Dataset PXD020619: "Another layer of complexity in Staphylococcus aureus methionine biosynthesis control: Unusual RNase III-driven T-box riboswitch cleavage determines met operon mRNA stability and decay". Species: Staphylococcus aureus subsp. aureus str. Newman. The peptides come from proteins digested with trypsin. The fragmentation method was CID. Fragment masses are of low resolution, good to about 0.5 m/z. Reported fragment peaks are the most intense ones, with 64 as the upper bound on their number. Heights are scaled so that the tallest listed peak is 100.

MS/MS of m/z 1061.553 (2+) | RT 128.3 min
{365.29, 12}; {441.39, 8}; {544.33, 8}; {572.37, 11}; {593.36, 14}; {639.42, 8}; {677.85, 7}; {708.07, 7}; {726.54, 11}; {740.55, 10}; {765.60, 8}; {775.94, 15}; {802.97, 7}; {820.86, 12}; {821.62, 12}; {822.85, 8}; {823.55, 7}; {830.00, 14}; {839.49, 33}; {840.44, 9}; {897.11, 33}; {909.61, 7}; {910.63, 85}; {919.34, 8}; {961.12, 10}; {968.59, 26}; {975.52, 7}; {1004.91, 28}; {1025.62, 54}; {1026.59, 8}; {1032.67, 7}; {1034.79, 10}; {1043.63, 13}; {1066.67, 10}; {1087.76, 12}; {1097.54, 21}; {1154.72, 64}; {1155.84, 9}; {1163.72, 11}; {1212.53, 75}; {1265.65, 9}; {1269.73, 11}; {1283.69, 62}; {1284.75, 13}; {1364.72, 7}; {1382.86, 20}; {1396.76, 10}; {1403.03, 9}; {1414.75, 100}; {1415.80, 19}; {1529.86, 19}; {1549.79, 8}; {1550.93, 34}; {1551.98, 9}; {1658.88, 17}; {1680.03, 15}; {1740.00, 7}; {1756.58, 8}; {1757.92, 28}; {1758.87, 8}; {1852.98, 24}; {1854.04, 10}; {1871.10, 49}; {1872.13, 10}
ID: ISEIEK(+8)MEEDGLFEVLPK(+8) 99%
Mods: a heavy SILAC label on K6 and a heavy SILAC label on K18
Chemical formula: C82[13C]12H152N16[15N]4O32S
Theoretical neutral mass: 2121.0886 Da
Matched intensity: 82%
Bond coverage: 14 of 17
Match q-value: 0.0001
Protein: Small ribosomal subunit protein uS2 (rpsB, A6QGF6)
Neutral mass: 2121.091 Da
Explained peaks:
y3 +LPK(+8)	365.29
y5 +EV	593.36
y6 +F	740.55
y8 +GL	910.63
y9 +D	1025.62
y10 +E	1154.72
y11 +E	1283.69
y12 +M	1414.75
y12^2	708.07
y13 +K(+8)	1550.93
y13^2	775.94
y14 +E	1680.03
y15^2 +I	897.11
b5	572.37
b7 +K(+8)M	839.49
b8 +E	968.59
b9 +E	1097.54
b10 +D	1212.53
b11 +G	1269.73
b12 +L	1382.86
b13 +F	1529.86
b13^2	765.60
b14 +E	1658.88
b14^2	830.00
b15 +V	1757.92
b16 +L	1871.10
y11-H2O	1265.65
y12-H2O	1396.76
b12-H2O	1364.72
b15-H2O	1740.00
b16-H2O	1852.98
b17-H2O^2	975.52
a5	544.33
b7 isotope	840.44
y9 isotope	1026.59
y10 isotope	1155.84
y11 isotope	1284.75
y12 isotope	1415.80
y13 isotope	1551.98
b15 isotope	1758.87
b16-H2O isotope	1854.04
b16 isotope	1872.13